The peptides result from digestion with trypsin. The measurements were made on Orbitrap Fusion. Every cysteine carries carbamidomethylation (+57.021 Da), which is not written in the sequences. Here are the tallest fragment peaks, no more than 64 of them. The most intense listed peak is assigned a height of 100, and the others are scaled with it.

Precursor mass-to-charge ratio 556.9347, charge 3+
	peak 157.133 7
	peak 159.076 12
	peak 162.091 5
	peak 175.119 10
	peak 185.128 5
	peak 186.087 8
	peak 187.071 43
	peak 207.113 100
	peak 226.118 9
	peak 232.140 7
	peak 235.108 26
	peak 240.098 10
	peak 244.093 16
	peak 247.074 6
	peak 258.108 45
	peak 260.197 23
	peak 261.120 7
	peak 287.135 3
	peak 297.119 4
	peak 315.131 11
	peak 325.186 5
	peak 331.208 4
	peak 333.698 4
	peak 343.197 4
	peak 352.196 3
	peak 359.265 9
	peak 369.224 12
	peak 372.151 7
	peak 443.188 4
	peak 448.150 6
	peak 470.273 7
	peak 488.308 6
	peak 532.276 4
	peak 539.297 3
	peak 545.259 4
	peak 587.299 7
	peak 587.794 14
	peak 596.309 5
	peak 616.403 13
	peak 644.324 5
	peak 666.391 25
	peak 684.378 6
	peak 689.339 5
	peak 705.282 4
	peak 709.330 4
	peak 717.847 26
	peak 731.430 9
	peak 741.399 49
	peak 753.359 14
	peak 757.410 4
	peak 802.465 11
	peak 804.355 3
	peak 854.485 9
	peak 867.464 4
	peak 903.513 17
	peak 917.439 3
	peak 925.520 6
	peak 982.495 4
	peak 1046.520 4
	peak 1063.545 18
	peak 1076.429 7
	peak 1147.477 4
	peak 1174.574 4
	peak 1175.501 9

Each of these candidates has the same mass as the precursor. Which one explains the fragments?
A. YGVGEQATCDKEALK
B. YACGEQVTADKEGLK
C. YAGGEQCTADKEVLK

It is C, YAGGEQCTADKEVLK. Matched b and y ion counts: 3 for A, 4 for B and 13 for C.

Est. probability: 0.99
Labelled peaks:
mz,ion
260.197,y2
359.265,y3
488.308,y4
616.403,y5
731.430,y6
802.465,y7
903.513,y8
1063.545,y9
532.276,y9(2+)
596.309,y10(2+)
689.339,y12(2+)
717.847,y13(2+)
235.108,b2
1046.520,y9-NH3
1174.574,y10-NH3
587.299,y10-H2O(2+)
587.794,y10-NH3(2+)
709.330,y13-NH3(2+)
207.113,a2
159.076,internal GE-CO
186.087,internal AGG
187.071,internal GE
240.098,internal EQ-H2O
244.093,internal GGE
258.108,internal EQ
297.119,internal GEQ-H2O
315.131,internal GEQ
372.151,internal GGEQ
448.150,internal CTAD